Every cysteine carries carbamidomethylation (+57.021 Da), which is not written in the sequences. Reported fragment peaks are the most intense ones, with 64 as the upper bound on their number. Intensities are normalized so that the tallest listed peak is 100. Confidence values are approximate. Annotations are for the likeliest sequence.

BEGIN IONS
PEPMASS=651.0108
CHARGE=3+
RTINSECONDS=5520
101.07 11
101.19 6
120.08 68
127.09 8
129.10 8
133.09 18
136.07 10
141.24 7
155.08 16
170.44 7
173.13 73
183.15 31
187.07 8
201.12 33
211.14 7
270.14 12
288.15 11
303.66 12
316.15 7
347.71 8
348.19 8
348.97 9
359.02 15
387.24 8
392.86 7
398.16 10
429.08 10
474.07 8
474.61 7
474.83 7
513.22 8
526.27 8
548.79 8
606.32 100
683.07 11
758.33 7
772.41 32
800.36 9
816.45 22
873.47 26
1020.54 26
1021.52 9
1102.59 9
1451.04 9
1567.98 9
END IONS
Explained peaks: y6 at 606.32; y6++ at 303.66; y8 at 816.45; y9 at 873.47; y10 at 1020.54; b2 at 201.12; b3 at 288.15; y1-H2O at 129.10; b3-H2O at 270.14; b8-H2O at 800.36; a2 at 173.13; int. GP-CO at 127.09; int. GP at 155.08; int. PI-CO at 183.15; int. PI at 211.14; int. SLF at 348.19; immonium F at 120.08
Best hit: SLSLSENSLFGPIPASFGK, fairly confident
Modifications: none; Calculated mass: 1950.0098 Da; Matched intensity: 63%; Bond coverage: 6 of 18; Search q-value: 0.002; Precursor neutral mass: 1950.011 Da; Order not shown by the fragments: S1-L2, L4-L9, P12-I13, P14-K19

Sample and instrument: Sample source (organism): Marchantia polymorpha. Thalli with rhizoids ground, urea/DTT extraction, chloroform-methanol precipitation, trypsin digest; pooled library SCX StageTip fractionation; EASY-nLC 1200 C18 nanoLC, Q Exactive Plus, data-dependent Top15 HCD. Sample conditions: run type: fraction series; material: thallus with rhizoids; pooled conditions: Tak-1, Tak-2, Mpfer-1, Mpmri-1; extract: strong cation exchange fractionation; fraction: SCX fraction 6. Protease used: trypsin. Instrument: Q Exactive Plus, HCD.